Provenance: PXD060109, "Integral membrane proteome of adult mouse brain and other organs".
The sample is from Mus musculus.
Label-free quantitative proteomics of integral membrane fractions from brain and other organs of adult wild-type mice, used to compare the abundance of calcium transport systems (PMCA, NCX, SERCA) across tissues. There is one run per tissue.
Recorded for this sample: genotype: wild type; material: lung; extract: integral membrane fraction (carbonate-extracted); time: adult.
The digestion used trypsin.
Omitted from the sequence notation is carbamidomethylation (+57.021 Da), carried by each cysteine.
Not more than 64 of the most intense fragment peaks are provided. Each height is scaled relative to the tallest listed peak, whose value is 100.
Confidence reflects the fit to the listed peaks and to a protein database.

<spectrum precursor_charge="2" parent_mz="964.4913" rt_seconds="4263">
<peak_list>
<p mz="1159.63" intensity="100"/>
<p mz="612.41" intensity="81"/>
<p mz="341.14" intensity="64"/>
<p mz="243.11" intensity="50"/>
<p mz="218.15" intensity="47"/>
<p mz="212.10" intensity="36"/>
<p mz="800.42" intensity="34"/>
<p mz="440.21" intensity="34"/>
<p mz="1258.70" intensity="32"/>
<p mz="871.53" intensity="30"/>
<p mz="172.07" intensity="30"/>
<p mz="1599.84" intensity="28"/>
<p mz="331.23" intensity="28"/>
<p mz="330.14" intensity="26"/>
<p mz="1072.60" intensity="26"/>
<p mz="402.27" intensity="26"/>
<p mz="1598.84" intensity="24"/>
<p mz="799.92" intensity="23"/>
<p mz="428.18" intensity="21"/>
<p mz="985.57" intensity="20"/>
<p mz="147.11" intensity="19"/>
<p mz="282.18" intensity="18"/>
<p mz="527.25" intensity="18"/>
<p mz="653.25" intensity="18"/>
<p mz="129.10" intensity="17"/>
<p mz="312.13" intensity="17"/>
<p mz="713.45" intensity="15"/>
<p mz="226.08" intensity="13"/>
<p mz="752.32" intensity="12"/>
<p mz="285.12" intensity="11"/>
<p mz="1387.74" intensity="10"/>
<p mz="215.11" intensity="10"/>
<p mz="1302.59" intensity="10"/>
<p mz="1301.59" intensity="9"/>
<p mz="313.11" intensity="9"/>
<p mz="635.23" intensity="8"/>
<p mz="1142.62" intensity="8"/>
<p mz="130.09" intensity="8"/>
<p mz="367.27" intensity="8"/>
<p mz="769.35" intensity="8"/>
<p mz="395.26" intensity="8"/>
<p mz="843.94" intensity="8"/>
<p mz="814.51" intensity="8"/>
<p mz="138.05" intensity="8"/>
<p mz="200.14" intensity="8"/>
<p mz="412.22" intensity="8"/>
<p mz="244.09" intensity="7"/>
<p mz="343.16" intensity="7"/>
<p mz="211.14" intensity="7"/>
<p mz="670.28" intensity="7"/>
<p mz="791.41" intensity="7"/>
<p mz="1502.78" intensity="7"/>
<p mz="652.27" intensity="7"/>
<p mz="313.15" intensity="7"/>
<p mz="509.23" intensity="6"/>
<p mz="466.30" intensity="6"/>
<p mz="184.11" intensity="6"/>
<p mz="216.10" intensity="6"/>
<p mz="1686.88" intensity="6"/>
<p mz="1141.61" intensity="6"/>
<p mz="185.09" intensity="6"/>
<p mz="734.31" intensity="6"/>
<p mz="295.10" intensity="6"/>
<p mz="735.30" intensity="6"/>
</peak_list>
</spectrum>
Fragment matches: 147.11 = y1 +K, 218.15 = y2 +A, 331.23 = y3 +I, 402.27 = y4 +A, 612.41 = y6 +PL, 713.45 = y7 +T, 871.53 = y9 +GT, 985.57 = y10 +N, 1072.60 = y11 +S, 1159.63 = y12 +S, 1258.70 = y13 +V, 1387.74 = y14 +E, 1598.84 = y16 +PN, 799.92 = y16++, 172.07 = b2 +NG, 243.11 = b3 +A, 330.14 = b4 +S, 670.28 = b7 +PNE, 769.35 = b8 +V, 129.10 = y1-H2O, 130.09 = y1-NH3, 200.14 = y2-H2O, 1141.61 = y12-H2O, 791.41 = y16-NH3++, 226.08 = b3-NH3, 312.13 = b4-H2O, 313.11 = b4-NH3, 652.27 = b7-H2O, 653.25 = b7-NH3, 752.32 = b8-NH3, 215.11 = a3, 184.11 = PN-CO internal, 185.09 = SP internal, 211.14 = PL internal, 212.10 = PN internal, 216.10 = GAS internal, 282.18 = PLA internal, 313.15 = GASP internal, 341.14 = PNE internal, 343.16 = NEV internal, 395.26 = PLAI internal, 428.18 = SPNE internal, 440.21 = PNEV internal, 466.30 = PLAIA internal, 527.25 = PNEVS internal, 800.42 = y16++ iso1, 1142.62 = y12-H2O iso1, 1599.84 = y16 iso1
Putative IDs:
- NGASPNEVSSNGTTPLAIAK (99%)
Calculated monoisotopic mass: 1926.9647 Da; Bonds covered: 15 of 19; Protein: Ankyrin-1 (Ank1, Q02357); Location: 752-771; Residues whose order the peaks leave open: N1-G2, P5-N6, G12-T13, P15-L16